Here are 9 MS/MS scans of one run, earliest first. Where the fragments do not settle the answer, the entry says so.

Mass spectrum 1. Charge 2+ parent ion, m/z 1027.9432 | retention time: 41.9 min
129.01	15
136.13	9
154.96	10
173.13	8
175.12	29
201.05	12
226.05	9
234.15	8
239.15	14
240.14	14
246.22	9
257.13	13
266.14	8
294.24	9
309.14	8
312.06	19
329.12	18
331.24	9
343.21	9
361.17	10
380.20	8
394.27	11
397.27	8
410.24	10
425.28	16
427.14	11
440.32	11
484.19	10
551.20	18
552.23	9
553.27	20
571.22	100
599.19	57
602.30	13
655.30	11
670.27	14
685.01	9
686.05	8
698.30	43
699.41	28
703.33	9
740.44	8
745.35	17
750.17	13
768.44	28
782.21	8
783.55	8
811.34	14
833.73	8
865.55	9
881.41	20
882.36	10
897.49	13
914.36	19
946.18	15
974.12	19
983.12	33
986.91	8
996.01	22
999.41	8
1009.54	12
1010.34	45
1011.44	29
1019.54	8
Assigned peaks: y5 (551.20), y7 (745.35), y1-H2O (129.01), y6-H2O (670.27), a4 (361.17), y13^2 (782.21), y3-NH3 (380.20), y2 (234.15), y3 (397.27)
Rank 1: YPGATTM[Oxidation]WSC[Carbamidomethyl]HGHGPYSK with an M+2 precursor - 60%
Observed mass: 2053.872 Da (M+2 peak)

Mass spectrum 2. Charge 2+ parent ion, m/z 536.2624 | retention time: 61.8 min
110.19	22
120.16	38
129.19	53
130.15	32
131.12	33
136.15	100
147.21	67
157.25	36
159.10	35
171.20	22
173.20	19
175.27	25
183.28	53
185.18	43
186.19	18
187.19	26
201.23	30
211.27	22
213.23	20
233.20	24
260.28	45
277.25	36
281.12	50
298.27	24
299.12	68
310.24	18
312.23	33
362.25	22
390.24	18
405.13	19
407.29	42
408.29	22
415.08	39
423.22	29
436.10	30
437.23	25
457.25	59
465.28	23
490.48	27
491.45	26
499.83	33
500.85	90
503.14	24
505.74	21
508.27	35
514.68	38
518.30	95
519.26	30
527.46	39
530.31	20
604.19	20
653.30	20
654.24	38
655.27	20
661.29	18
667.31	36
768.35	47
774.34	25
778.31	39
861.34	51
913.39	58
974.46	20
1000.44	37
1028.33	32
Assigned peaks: imm Y (136.15), y8^2 (500.85), y1 (147.21), y7^2 (457.25), y7 (913.39), y1-H2O (129.19), y2 (260.28), y3 (407.29), prec-H2O^2 (527.46), imm F (120.16), y8 (1000.44), y5 (667.31), b2 (159.10), a2 (131.12), b4 (405.13), y3-NH3 (390.24)
Rank 1: ASYT[Dehydrated]MEFLK - 40% or ASYTME[Dehydrated]FLK - 20% or AS[Dehydrated]YTMEFLK - 5%
These differ only in where the modification sits.
Observed mass: 1070.510 Da

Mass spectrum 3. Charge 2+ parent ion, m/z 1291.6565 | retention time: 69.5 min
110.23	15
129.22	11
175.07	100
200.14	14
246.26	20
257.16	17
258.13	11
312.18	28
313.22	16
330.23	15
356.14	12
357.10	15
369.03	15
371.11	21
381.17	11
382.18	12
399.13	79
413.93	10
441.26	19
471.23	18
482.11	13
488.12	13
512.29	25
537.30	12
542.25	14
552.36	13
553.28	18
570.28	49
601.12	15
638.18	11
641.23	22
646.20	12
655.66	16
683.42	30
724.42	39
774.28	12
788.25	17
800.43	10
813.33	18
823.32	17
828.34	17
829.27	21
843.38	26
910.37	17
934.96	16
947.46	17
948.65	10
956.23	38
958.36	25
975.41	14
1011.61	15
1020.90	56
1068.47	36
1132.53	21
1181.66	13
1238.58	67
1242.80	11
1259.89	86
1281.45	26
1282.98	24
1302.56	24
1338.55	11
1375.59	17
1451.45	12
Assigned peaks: y1 (175.07), y3 (399.13), b5 (570.28), b12^2 (724.42), b6 (683.42), y2 (312.18), y4 (512.29), y12 (1302.56), y5 (641.23), y10 (1132.53), b4 (441.26), y14^2 (813.33), b5-NH3 (553.28), y6 (788.25), b3 (313.22), a5 (542.25), b5-H2O (552.36), y3-NH3 (382.18), y3-H2O (381.17)
Rank 1: LAQQELRDWHGLGTSVM[Oxidation]EISHR with an M+3 precursor - 90%
Calculated mass: 2578.2711 Da
Bonds covered: 13 of 21
Observed mass: 2581.298 Da (M+3 peak)

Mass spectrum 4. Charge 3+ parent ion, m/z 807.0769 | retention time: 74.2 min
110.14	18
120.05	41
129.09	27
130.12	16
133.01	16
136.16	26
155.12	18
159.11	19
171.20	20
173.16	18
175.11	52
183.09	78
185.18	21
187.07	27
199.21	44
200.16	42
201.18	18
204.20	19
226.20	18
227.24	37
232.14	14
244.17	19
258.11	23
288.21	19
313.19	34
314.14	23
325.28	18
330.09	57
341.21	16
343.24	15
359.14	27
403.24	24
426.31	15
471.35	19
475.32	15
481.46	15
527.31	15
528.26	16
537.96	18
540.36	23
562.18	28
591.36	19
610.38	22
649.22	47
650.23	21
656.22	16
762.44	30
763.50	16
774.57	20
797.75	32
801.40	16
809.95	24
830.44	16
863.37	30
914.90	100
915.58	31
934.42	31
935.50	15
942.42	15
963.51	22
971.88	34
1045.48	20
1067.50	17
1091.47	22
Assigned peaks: y1 (175.11), y6 (649.22), a2 (199.21), b2 (227.24), y9 (934.42), y7 (762.44), y8 (863.37), y5 (562.18), b21-H2O^2 (963.51), y6 13C (650.23), y16^2 (774.57), y6^2 (325.28), b7 (656.22), y7 13C (763.50), y4 (475.32), b10 (942.42), y9 13C (935.50), y2 (232.14)
Rank 1: LLTGEAATNAIATADAATLSSNEGR with an M+1 precursor - 99%
Calculated mass: 2417.2034 Da
Bonds covered: 12 of 24
Observed mass: 2418.209 Da (M+1 peak)

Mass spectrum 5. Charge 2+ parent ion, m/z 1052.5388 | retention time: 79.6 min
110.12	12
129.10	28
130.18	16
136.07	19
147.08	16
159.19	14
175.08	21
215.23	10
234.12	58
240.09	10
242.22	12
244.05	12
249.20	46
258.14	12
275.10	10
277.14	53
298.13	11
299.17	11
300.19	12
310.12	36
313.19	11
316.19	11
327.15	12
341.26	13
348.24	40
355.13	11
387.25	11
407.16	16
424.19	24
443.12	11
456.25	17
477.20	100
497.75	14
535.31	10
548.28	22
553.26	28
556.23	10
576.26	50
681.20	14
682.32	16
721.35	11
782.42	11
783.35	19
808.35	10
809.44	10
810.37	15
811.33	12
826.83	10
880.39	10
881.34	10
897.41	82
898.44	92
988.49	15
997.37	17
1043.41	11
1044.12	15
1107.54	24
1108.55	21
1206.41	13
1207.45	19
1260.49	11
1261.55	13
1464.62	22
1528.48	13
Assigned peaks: b15^2 (898.44), b8 (897.41), y2 (310.12), a1 or y1-H2O (129.10), y4 (553.26), y3 (424.19), b10 (1107.54), b10 13C (1108.55), y9 (1207.45), imm Y (136.07), y7 (997.37), y1 (147.08), y5 (682.32), y3-NH3 (407.16), b9^2 (497.75), b2 (258.14), y6 (811.33), b7 (782.42), prec-H2O^2 (1043.41), b4 (443.12), b5 (556.23), b2-H2O (240.09), b8-NH3 (880.39)
Rank 1: RTQGLLLDPIWEQ[Deamidated]ENYK - 95%
Calculated mass: 2103.0637 Da
Bonds covered: 13 of 16
Species: Salmonella phage
Observed mass: 2103.063 Da

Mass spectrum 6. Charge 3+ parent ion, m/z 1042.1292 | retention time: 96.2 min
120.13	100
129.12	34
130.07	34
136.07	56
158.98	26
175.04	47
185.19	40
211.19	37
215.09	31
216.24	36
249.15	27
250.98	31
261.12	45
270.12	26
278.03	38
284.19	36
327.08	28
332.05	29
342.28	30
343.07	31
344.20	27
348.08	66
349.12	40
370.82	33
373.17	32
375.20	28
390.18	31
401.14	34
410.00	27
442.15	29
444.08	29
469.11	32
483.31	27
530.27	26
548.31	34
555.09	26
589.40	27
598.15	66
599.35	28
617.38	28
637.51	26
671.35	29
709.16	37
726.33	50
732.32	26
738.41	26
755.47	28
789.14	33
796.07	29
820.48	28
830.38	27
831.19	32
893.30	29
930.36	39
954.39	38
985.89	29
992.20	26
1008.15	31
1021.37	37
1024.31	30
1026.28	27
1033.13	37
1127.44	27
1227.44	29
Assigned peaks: imm F (120.13), y4 (348.08), y6 (598.15), imm Y (136.07), y7 (726.33), y3 (261.12), b2 (278.03), y9 (954.39), y1-H2O (129.12), y12 (1227.44), b3-NH3 (332.05), y6 13C (599.35), y14^2 (738.41)
Rank 1: YNAEDLNSGFGGMGSFTFTTADIQSYSGGK with an M+2 precursor - 90%
Calculated mass: 3121.3611 Da
Bonds covered: 8 of 29
Observed mass: 3123.366 Da (M+2 peak)

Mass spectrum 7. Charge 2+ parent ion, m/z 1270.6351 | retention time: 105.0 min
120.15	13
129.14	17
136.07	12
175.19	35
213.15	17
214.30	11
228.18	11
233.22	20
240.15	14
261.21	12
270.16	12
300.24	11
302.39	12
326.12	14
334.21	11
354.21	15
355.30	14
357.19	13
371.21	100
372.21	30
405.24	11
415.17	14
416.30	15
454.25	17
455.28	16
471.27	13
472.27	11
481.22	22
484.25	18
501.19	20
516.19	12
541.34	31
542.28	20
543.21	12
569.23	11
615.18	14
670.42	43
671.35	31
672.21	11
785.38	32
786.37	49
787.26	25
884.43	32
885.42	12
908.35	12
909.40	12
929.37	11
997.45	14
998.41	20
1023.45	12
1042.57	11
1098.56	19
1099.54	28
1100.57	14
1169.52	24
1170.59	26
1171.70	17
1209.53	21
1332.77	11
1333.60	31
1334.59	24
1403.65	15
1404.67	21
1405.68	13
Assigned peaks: no ion series assigned
Rank 1: unknown
Observed mass: 2539.256 Da

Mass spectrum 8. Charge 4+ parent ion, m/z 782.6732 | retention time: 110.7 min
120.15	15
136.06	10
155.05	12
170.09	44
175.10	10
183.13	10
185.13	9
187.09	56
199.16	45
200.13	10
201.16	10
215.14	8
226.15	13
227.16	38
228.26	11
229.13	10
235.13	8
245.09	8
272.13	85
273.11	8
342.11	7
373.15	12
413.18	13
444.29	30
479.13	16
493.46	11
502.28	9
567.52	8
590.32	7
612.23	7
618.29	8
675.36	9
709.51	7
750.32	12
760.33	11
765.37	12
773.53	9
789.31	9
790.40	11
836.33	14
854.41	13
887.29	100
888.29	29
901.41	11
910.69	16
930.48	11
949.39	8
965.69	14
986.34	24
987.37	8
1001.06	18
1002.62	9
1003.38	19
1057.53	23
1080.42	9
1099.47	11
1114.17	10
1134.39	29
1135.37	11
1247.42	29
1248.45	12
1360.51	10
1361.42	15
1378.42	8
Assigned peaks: y2 (272.13), a2 (199.16), b2 (227.16), y19^2 (1057.53), y18^2 or y27^3 (1001.06), imm F (120.15), y17^2 (965.69), y6 (750.32), y16^2 or y25^3 (930.48), b8 or y15^2 (901.41), y20^2 (1114.17), y1 (175.10)
Rank 1: [Delta:H(2)C(2)]-TVINFDNAIIAAGSRPIQLPFIPHEDPR - 25%
Observed mass: 3126.664 Da

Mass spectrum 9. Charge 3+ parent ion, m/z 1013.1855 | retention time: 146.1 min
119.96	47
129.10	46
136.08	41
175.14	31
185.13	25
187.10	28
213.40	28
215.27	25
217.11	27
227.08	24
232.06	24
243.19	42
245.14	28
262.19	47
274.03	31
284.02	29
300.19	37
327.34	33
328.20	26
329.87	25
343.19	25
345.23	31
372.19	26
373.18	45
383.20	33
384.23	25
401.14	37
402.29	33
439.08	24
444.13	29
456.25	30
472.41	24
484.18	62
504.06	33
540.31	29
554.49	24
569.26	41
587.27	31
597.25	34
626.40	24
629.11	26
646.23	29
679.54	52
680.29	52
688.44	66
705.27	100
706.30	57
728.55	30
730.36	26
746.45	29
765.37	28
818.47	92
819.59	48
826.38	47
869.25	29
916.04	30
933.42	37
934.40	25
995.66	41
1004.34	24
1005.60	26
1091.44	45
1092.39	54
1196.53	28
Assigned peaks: y6 (705.27), y7 (818.47), b12^2 (688.44), y6 13C (706.30), y7 13C (819.59), imm F (119.96), y2 (262.19), y10 (1091.44), y8 (933.42), y1 (175.14), y4-NH3 (444.13), y2-NH3 (245.14), b3-H2O or y3-H2O (372.19), y8 13C (934.40), y9 (1004.34)
Rank 1: KFNQLATEVENTVVLC[Carbamidomethyl]VSADLPFAQSR with an M+1 precursor - 80% or KFNQLATEIDNTVVLC[Carbamidomethyl]VSADLPFAQSR with an M+1 precursor - 5%
Observed mass: 3036.535 Da (M+1 peak)

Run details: The sample is from Salmonella phage SPN3US. Recorded for this sample: material: cells; medium: M9CA medium with glucose. The digest was prepared with trypsin. The instrument used was Orbitrap Fusion Lumos. MS2 resolution: low (0.5 m/z tolerance).